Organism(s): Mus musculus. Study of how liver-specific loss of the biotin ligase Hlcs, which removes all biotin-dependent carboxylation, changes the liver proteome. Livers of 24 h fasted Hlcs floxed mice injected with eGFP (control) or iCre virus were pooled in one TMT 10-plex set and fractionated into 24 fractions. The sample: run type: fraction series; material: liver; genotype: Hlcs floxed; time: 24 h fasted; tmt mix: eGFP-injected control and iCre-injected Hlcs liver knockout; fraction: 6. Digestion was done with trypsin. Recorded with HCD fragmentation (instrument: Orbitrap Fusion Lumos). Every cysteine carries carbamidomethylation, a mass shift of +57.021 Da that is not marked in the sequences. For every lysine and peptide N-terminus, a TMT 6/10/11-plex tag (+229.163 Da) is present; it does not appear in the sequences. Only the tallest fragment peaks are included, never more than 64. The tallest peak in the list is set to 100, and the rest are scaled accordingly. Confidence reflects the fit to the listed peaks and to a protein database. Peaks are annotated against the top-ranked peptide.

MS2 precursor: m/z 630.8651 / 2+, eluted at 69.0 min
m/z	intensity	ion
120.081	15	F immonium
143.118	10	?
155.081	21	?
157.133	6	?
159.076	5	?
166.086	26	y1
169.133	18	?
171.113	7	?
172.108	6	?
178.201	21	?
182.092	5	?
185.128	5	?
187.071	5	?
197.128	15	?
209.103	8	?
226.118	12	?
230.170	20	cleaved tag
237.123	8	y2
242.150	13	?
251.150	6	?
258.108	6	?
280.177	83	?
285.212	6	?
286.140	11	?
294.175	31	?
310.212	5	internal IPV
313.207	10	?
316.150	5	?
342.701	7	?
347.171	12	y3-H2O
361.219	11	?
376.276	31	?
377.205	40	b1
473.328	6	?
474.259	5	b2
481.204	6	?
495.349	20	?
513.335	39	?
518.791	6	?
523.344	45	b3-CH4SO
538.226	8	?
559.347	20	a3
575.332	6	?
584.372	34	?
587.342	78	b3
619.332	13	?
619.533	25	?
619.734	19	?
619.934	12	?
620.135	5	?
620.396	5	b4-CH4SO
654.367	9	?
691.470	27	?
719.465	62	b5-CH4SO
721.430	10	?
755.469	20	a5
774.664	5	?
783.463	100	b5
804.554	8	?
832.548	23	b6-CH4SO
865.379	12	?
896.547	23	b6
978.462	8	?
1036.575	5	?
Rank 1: M[Oxidation]PIPVIQAF, probability 0.99
Modifications: oxidation on M1
Explained intensity: 44%
Backbone bonds with an ion: 7 of 8
Protein match: Fumarate hydratase, mitochondrial (Fh, P97807)
Position in protein: 85-93
Organism: Mus musculus
Neutral mass: 1259.716 Da
Specificity: one end was not made by the enzyme
Residues the ladder does not order: P4-V5